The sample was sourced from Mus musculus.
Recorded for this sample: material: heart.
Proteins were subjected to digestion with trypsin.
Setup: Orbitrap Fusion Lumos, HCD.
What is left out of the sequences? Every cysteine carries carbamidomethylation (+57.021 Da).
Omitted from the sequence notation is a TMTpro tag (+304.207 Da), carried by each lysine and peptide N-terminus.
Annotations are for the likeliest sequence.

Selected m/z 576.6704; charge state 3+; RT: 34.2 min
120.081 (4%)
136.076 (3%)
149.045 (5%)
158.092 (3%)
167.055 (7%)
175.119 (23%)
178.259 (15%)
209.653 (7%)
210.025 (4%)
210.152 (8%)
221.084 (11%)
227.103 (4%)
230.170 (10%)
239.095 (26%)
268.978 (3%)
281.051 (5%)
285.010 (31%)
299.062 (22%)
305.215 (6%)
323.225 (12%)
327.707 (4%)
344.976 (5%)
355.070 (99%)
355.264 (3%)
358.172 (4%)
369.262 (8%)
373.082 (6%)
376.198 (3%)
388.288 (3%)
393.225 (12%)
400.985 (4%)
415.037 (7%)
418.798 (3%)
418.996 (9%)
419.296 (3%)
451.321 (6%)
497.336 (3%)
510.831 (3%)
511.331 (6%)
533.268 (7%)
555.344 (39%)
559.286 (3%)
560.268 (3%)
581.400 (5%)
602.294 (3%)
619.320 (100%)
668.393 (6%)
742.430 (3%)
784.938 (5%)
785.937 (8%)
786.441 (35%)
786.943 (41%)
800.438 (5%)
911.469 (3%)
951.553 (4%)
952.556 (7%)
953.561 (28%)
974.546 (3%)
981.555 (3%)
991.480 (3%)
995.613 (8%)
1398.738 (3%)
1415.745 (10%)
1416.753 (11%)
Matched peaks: 175.119 (y1 +R) | 393.225 (y3 +FA) | 619.320 (y5 +PE) | 991.480 (y9) | 369.262 (b1 2+ +K) | 418.798 (b2 2+ +V) | 555.344 (b5 2+ +SAD) | 668.393 (b7 2+ +PE) | 158.092 (y1-NH3) | 376.198 (y3-NH3) | 602.294 (y5-NH3) | 120.081 (imm F) | 305.215 (tag ion) | 419.296 (b2 2+ iso1)
Candidates: {"KVSADPEFAR": "high"}
Modified residues: only the fixed ones; Monoisotopic mass: 1726.9863 Da; Mass error: +1.8 ppm; Bonds covered: 5 of 9; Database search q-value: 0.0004; Order taken from the database: S3-D5, P6-E7, F8-A9